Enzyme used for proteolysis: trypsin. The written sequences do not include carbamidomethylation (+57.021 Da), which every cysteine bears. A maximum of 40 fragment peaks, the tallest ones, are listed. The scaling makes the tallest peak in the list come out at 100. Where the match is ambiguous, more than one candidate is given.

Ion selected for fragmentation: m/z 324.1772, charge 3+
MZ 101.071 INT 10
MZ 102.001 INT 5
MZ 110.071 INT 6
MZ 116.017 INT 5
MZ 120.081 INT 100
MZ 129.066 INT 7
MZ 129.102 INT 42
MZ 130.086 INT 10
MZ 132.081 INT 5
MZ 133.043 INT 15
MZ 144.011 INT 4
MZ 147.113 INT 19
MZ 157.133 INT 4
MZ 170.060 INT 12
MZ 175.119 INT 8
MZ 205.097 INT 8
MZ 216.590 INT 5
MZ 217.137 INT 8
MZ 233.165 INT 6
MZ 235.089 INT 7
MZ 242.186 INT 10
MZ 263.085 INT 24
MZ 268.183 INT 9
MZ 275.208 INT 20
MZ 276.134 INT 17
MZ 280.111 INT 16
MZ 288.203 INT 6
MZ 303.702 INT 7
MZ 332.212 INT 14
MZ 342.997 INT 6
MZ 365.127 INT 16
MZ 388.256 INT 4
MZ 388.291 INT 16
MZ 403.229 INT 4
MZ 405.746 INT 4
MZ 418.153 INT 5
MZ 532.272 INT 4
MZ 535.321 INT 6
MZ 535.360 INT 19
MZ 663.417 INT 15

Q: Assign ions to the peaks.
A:
- 147.113: y1
- 535.360: y4
- 268.183: y4++
- 663.417: y5
- 332.212: y5++
- 405.746: y6++
- 129.102: y1-H2O
- 130.086: y1-NH3
- 418.153: b3-H2O
- 133.043: a1
- 280.111: a2
- 242.186: int IK
- 276.134: int FQ
- 101.071: imm(Q)
- 120.081: imm(F)

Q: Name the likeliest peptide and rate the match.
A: CFQIKFK
Posterior probability: 95%

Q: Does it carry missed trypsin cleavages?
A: The number of missed sites is 1: after K5.